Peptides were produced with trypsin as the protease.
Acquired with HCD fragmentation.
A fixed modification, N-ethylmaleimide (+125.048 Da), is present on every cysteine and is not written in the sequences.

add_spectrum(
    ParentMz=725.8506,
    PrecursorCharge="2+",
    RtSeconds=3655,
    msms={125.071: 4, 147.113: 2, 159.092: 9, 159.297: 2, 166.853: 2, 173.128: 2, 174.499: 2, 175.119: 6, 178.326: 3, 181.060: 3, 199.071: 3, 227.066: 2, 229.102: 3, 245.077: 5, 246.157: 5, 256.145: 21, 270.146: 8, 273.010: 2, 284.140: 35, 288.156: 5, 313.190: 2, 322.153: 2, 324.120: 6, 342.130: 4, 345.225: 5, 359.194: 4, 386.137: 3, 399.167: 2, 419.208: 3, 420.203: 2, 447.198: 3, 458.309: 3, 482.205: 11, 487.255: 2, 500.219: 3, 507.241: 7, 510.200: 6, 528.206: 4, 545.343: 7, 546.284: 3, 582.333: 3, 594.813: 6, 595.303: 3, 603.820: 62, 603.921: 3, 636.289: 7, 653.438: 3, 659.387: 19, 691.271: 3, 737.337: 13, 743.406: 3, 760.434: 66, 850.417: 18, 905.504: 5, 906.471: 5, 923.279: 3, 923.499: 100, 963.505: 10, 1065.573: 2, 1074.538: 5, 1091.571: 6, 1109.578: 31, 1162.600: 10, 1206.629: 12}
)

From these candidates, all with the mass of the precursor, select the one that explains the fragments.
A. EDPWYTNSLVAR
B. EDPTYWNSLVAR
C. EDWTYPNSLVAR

The peptide is EDPWYTNSLVAR (A). Ion types: b and y; matched: 15 for A, 11 for B and 9 for C.

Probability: 0.99
Identified fragments: 159.092 = immonium W, 175.119 = y1, 227.066 = b2-H2O, 245.077 = b2, 246.157 = y2, 256.145 = PW-CO internal, 284.140 = PW internal, 324.120 = b3-H2O, 342.130 = b3, 345.225 = y3, 399.167 = DPW internal, 458.309 = y4, 510.200 = b4-H2O, 528.206 = b4, 545.343 = y5, 546.284 = y9-H2O^2+, 594.813 = y10-H2O^2+, 595.303 = y10-NH3^2+, 603.820 = y10^2+, 659.387 = y6, 691.271 = b5, 743.406 = y7-NH3, 760.434 = y7, 906.471 = y8-NH3, 923.499 = y8, 1091.571 = y9-H2O, 1109.578 = y9, 1206.629 = y10
Apparently also in the isolation window: SSIAQILTESSGEK/2 at m/z 725.37, with 147.113 = y1, 288.156 = b3, 359.194 = b4, 487.255 = b5, 507.241 = y5, 636.289 = y6, 737.337 = y7, 850.417 = y8, 963.505 = y9, 1162.600 = y11